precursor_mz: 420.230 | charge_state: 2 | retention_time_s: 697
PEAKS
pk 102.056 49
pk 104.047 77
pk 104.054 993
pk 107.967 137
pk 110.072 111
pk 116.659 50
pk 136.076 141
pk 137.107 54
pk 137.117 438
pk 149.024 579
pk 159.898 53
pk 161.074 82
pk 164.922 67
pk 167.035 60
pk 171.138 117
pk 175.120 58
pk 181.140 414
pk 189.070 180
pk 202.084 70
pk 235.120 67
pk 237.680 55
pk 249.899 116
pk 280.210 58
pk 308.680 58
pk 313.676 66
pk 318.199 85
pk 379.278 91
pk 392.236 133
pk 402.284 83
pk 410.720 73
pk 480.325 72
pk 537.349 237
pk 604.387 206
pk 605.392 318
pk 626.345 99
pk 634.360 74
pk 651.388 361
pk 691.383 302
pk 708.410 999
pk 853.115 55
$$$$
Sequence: MGNGTVVR(+6)
Assignment confidence: 99%
Modifications: a heavy SILAC label on R8
Formula: C27[13C]6H60N12O11S
Calculated monoisotopic mass: 838.4427 Da
Share of listed intensity explained: 53%
Bond coverage: 7 of 7
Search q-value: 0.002
Residues whose order the peaks leave open: none
Identified fragments: 181.140 [y1], 280.210 [y2], 379.278 [y3], 480.325 [y4], 537.349 [y5], 651.388 [y6], 708.410 [y7], 189.070 [b2], 634.360 [y6-NH3], 691.383 [y7-NH3], 161.074 [a2], 104.054 [Imm-M]

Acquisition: The sample comes from Homo sapiens. Sample conditions: strain: MKN-74; material: cells; health: stomach cancer; fraction: fraction 7. The enzyme used for digestion was trypsin. Tandem mass spectra were obtained on Q Exactive by means of HCD fragmentation.